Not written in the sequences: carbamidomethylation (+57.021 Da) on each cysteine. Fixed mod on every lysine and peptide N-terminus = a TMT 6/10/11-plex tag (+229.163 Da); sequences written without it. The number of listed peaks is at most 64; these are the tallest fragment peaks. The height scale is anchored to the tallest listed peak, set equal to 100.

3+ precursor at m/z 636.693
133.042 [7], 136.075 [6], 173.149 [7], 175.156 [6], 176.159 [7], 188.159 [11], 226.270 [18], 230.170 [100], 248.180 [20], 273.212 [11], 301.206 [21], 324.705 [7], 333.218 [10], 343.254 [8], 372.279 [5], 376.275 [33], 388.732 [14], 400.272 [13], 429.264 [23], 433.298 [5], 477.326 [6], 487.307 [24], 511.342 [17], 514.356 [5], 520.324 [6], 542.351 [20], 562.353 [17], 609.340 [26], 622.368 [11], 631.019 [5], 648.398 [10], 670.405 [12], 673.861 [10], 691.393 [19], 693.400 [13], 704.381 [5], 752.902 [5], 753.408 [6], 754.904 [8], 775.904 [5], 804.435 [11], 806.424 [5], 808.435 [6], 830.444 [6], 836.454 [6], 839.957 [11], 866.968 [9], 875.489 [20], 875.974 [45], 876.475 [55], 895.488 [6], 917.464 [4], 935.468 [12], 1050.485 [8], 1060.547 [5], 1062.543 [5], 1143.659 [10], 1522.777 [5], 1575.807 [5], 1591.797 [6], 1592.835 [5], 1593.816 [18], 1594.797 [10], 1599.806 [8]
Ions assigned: y1+ (376.275), y2+ (562.353), y3+ (691.393), y4+ (806.424), y5+ (935.468), y6+ (1050.485), y7++ (704.381), y8++ (754.904), y9++ (804.435), b1+ (301.206), b2+ (400.272), b5++ (487.307), b7++ (609.340), b8++ (673.861), y5-H2O+ (917.464), a1+ (273.212), a2+ (372.279), precursor-NH3+++ (631.019), intact tag (230.170)
Match: AVTKDEDEWK
P(correct): 99%
Formula: C77[13C]12H141N16[15N]3O26
Monoisotopic mass: 1907.0609 Da
Matched intensity: 40%
From protein: Protein CDV3 homolog (CDV3, Q9UKY7)
Organism: Homo sapiens

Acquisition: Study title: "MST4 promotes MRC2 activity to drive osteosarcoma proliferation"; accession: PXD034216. Biological source: Homo sapiens. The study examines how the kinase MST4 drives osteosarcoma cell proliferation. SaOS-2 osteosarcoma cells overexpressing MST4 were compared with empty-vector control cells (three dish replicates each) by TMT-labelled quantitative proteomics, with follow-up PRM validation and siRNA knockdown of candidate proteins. Experimental condition: strain: SaOS-2; material: osteosarcoma cells; tmt mix: MST4 overexpression and empty vector control, three replicates each. Proteolytic enzyme: trypsin. The instrument in this experiment was Orbitrap Fusion; ions were fragmented by HCD.